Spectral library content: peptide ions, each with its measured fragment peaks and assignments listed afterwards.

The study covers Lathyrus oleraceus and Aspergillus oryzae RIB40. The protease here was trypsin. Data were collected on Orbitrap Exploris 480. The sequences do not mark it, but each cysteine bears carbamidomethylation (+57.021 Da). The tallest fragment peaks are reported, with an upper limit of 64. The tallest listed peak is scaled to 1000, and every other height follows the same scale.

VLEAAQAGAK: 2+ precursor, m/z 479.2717
120.067 <107>
120.082 <97>
129.067 <98> [AG internal]
129.103 <199> [y1-H2O]
130.086 <138> [y1-NH3]
133.043 <136>
136.076 <228>
179.049 <127>
185.093 <111>
185.165 <1000> [a2]
189.086 <103>
211.526 <122>
213.161 <398> [b2]
340.493 <105>
346.209 <171> [y4]
375.878 <92>
410.833 <106>
422.714 <154>
451.186 <170>
545.305 <243> [y6]
572.793 <120>
616.345 <484> [y7]
632.337 <144>
701.283 <112>
717.213 <120>
745.387 <976> [y8]
747.359 <235>
858.467 <182> [y9]
859.457 <141>
Match probability: 99%

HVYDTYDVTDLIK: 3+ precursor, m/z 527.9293
120.081 <115>
136.076 <698> [Imm-Y]
136.088 <56>
137.081 <68> [Imm-Y 13C]
143.118 <43>
159.077 <41>
166.087 <97>
175.426 <44>
199.144 <58>
201.124 <87>
209.141 <73> [a2]
212.104 <42>
216.124 <48>
217.082 <74>
229.118 <101>
235.144 <572>
237.134 <134> [b2]
240.135 <129>
246.128 <177>
263.138 <1000>
265.155 <762>
270.110 <76>
299.137 <131>
300.156 <116>
326.122 <49>
339.131 <74>
362.208 <157>
369.177 <57>
387.120 <256>
410.165 <85>
438.202 <53>
510.184 <65>
510.312 <66>
511.173 <53>
515.223 <73> [b4]
589.357 <107> [y5]
598.270 <60> [b5-H2O]
616.277 <156> [b5]
688.433 <77> [y6]
752.340 <52>
782.512 <120>
803.459 <139> [y7]
894.364 <80> [b7]
1190.057 <43>
Match probability: 99%

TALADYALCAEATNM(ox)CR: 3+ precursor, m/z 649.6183
120.081 <691>
133.043 <703> [Imm-C(cam)]
136.076 <595> [Imm-Y]
145.097 <820> [a2]
147.114 <169>
159.092 <956>
169.097 <242>
169.134 <166>
173.092 <1000> [b2]
184.072 <205>
185.129 <171>
201.087 <210>
202.082 <270>
230.077 <354>
232.075 <231>
235.108 <151>
244.130 <900>
274.122 <143>
286.177 <227> [b3]
300.156 <150> [LAD internal]
350.135 <371> [ADY internal]
361.116 <239> [CAE internal]
416.159 <196>
421.174 <204> [ADYA internal]
444.726 <151>
532.231 <238> [y4-CH4SO]
534.261 <272>
596.229 <391> [y4]
602.327 <173>
617.288 <145> [b6-H2O]
631.254 <151>
632.272 <141>
633.280 <454> [y5-CH4SO]
635.310 <223> [b6]
641.795 <142>
673.363 <276>
688.336 <262> [b7-H2O]
691.822 <233>
692.320 <265>
697.275 <691> [y5]
704.319 <484> [y6-CH4SO]
706.341 <488> [b7]
707.355 <224>
765.347 <278>
765.846 <498>
768.314 <730> [y6]
793.416 <216>
802.413 <297>
803.405 <246>
819.423 <172> [b8]
833.359 <339> [y7-CH4SO]
849.424 <140>
850.411 <167>
858.895 <236>
879.357 <169>
897.355 <569> [y7]
904.399 <312> [y8-CH4SO]
968.398 <535> [y8]
989.540 <207>
990.546 <233>
1007.496 <179>
1064.423 <208> [y9-CH4SO]
1121.547 <201>
1128.416 <373> [y9]
Match probability: 99%

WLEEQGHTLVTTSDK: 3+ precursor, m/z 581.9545
129.103 <159> [y1-H2O]
130.066 <180>
130.086 <104> [y1-NH3]
132.081 <173>
136.076 <144>
143.119 <59>
144.081 <60>
147.113 <164> [y1]
155.082 <84>
157.078 <59>
159.092 <660> [Imm-W]
170.060 <564>
171.114 <117>
187.087 <86>
199.107 <244>
200.143 <120>
215.140 <91>
227.155 <79>
242.150 <117>
243.133 <61>
255.149 <290>
259.087 <53>
262.140 <154> [y2]
268.166 <153>
272.175 <413> [a2]
283.145 <117>
349.119 <108>
349.172 <85> [y3]
353.183 <144>
383.228 <128>
413.407 <60>
423.168 <164>
438.273 <145>
448.258 <111>
451.167 <91>
466.266 <1000>
480.280 <131>
501.271 <93> [y9 2+]
520.780 <67> [y10-H2O 2+]
529.383 <62>
551.270 <274> [y5]
564.243 <84>
649.324 <109> [y12-H2O 2+]
649.831 <156> [y12-NH3 2+]
650.340 <180> [y6]
658.337 <99> [y12 2+]
705.337 <67>
713.848 <264> [y13-H2O 2+]
722.849 <356> [y13 2+]
761.875 <80>
763.430 <129> [y7]
770.881 <76> [y14-NH3 2+]
779.389 <358> [y14 2+]
822.417 <320>
864.474 <196> [y8]
921.487 <161>
1058.561 <134> [y10]
1488.070 <64>
Match probability: 99%

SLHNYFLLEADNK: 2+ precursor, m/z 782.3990
121.803 <224>
127.445 <240>
129.103 <519> [y1-H2O]
136.076 <330> [Imm-Y]
147.113 <292> [y1]
165.922 <245>
173.130 <268> [a2]
227.699 <212>
232.345 <248>
239.677 <250>
261.156 <816> [y2]
320.173 <576> [b3-H2O]
338.183 <1000> [b3]
447.219 <623> [y4]
576.264 <412> [y5]
587.290 <288>
598.578 <243>
615.292 <565> [b5]
682.340 <490> [y11 2+]
682.837 <636> [y11 2+ 13C]
822.335 <313>
875.454 <296> [b7]
907.721 <238>
949.499 <425> [y8]
950.481 <280>
1015.516 <253>
1112.580 <537> [y9]
1226.612 <785> [y10]
Match probability: 90%